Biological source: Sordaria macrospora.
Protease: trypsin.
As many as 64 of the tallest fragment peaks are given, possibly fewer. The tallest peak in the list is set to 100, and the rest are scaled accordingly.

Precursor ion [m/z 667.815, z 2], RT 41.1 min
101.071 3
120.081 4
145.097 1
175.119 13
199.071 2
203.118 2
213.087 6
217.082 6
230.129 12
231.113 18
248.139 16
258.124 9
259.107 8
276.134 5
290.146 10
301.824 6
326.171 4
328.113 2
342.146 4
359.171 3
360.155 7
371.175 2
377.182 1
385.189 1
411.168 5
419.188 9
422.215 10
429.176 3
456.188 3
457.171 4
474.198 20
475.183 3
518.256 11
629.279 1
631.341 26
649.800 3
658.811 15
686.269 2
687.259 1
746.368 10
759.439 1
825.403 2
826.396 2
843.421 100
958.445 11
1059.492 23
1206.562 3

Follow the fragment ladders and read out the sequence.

The precursor appears at m/z 667.815 with charge 2+; its neutral mass is 1333.615 Da.

In the y series, reading runs from the C-terminus and begins at water plus a proton (19.018):
y1 175.119: +156.101 = R
y2 290.146: +115.027 = D
y3 419.188: +129.042 = E
y4 518.256: +99.068 = V
y5 631.341: +113.085 = L/I
y6 746.368: +115.027 = D
y7 843.421: +97.053 = P
y8 958.445: +115.024 = D
y9 1059.492: +101.047 = T
y10 1206.562: +147.070 = F
Intact peptide (MH+) less the final y ion: 128.06 = Q

Reading from the N-terminal end, the b series starts at a proton (1.007):
b2 276.134: +275.127 = a gap, perhaps F + Q, or K + M(+15.99)
b3 377.182: +101.048 = T

The spectrum is assigned to QFTDPDLVEDR, calculated mass 1333.615 Da. These steps cannot tell L from I.

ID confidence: 0.99
What each peak is: 843.421 [y7], 631.341 [y5], 1059.492 [y9], 474.198 [b4-H2O], 248.139 [a2], 658.811 [prec-H2O++], 175.119 [y1], 518.256 [y4], 958.445 [y8], 290.146 [y2], 422.215 [y7++], 746.368 [y6], 419.188 [y3], 258.124 [b2-H2O], 259.107 [b2-NH3], 360.155 [b3-NH3], 217.082 [internal-TD], 213.087 [internal-DP], 276.134 [b2], 120.081 [Imm-F], 326.171 [internal-PDL], 359.171 [b3-H2O], 1206.562 [y10], 101.071 [a1], 475.183 [b4-NH3], 328.113 [internal-DPD], 825.403 [y7-H2O], 199.071 [internal-TD-H2O], 826.396 [y7-NH3], 687.259 [b6-NH3], 377.182 [b3]